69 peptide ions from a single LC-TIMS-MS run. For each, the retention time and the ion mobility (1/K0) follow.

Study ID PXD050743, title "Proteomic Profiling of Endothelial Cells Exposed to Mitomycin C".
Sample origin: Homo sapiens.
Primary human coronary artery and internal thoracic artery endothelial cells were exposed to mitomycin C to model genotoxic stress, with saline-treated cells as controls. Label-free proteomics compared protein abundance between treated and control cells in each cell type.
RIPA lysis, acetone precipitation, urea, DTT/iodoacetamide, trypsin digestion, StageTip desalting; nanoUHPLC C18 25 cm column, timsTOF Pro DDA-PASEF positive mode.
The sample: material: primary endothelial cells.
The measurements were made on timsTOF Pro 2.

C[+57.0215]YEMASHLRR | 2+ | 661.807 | 9.6 min | 0.981
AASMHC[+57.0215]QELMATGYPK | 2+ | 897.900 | 19.3 min | 1.176
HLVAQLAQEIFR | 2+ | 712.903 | 49.2 min | 1.031
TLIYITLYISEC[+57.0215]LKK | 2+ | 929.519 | 59.4 min | 1.220
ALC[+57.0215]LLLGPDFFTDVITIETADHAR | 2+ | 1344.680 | 63.4 min | 1.390
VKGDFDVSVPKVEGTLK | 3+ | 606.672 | 30.0 min | 0.933
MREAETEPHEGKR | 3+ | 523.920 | 5.6 min | 0.833
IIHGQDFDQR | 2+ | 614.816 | 10.1 min | 0.950
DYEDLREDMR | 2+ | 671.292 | 17.2 min | 0.975
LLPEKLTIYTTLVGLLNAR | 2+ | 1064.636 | 62.0 min | 1.276
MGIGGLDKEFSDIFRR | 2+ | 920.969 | 50.6 min | 1.211
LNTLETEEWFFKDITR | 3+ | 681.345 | 55.7 min | 0.922
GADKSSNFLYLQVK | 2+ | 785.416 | 31.2 min | 1.073
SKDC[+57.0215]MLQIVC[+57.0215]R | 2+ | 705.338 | 23.4 min | 0.998
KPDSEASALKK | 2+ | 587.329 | 9.7 min | 0.912
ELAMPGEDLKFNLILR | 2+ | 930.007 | 55.2 min | 1.152
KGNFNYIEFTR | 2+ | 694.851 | 26.7 min | 1.008
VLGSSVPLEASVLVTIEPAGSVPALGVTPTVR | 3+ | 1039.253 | 61.5 min | 1.344
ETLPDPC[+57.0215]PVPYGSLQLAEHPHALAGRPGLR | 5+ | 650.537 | 38.9 min | 0.966
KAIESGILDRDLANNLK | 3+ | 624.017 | 28.3 min | 0.902
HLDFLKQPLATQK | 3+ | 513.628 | 25.5 min | 0.832
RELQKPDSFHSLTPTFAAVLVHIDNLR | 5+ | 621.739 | 54.2 min | 0.969
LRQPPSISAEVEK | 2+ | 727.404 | 16.6 min | 1.028
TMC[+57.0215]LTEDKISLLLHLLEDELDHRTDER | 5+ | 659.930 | 61.4 min | 0.871
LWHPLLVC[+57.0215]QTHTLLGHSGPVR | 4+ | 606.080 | 35.6 min | 0.900
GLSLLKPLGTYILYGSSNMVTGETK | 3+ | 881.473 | 58.7 min | 1.132
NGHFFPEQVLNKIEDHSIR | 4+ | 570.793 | 40.7 min | 0.856
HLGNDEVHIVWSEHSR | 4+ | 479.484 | 19.7 min | 0.808
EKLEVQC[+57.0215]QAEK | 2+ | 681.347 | 8.6 min | 0.962
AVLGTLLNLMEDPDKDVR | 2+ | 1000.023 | 58.0 min | 1.260
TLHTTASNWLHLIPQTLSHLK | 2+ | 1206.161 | 53.1 min | 1.457
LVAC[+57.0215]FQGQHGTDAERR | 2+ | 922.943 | 11.0 min | 1.182
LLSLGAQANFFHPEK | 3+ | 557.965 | 42.2 min | 0.866
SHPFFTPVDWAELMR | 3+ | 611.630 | 57.9 min | 0.788
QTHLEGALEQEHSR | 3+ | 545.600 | 9.9 min | 0.870
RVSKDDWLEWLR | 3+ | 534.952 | 43.4 min | 0.839
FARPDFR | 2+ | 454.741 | 13.8 min | 0.845
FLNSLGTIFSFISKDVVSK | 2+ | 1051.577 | 62.7 min | 1.359
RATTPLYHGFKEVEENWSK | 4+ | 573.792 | 26.7 min | 0.907
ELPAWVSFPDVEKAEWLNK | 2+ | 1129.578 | 56.8 min | 1.258
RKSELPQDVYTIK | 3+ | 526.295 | 17.6 min | 0.883
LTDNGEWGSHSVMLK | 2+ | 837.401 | 23.7 min | 1.139
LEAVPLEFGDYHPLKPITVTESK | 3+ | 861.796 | 48.1 min | 1.034
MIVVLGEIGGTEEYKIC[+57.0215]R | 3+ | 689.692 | 45.1 min | 0.955
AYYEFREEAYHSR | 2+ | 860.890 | 14.9 min | 1.101
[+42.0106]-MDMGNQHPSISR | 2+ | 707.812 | 19.6 min | 1.002
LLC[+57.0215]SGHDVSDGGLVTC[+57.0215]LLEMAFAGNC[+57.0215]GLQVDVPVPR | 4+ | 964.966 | 63.8 min | 1.162
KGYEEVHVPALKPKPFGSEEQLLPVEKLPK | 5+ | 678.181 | 39.0 min | 0.975
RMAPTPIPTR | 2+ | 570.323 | 13.5 min | 0.901
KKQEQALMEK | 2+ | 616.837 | 6.5 min | 0.918
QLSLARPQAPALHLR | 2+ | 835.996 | 28.5 min | 1.123
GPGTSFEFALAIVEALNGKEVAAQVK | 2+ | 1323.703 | 62.7 min | 1.497
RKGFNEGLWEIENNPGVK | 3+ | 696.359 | 28.8 min | 0.884
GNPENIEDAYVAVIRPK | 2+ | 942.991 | 37.1 min | 1.218
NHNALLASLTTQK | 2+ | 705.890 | 23.8 min | 0.995
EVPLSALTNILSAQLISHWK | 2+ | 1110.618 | 62.9 min | 1.398
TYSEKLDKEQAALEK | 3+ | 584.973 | 12.4 min | 0.858
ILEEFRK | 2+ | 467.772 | 14.6 min | 0.833
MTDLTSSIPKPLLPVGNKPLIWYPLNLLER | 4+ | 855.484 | 62.0 min | 1.114
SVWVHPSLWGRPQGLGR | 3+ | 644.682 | 34.7 min | 0.877
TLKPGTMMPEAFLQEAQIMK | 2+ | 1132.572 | 54.4 min | 1.276
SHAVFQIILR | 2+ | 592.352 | 36.5 min | 0.925
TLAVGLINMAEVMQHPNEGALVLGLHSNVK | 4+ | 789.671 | 59.5 min | 1.048
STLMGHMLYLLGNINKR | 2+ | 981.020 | 54.0 min | 1.279
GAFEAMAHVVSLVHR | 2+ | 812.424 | 44.6 min | 1.116
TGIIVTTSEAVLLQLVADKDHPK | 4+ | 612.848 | 57.0 min | 0.864
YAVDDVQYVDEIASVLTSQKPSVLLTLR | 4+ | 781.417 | 62.6 min | 1.018
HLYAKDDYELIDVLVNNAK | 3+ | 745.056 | 49.7 min | 1.016
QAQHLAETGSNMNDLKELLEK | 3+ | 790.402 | 35.3 min | 1.052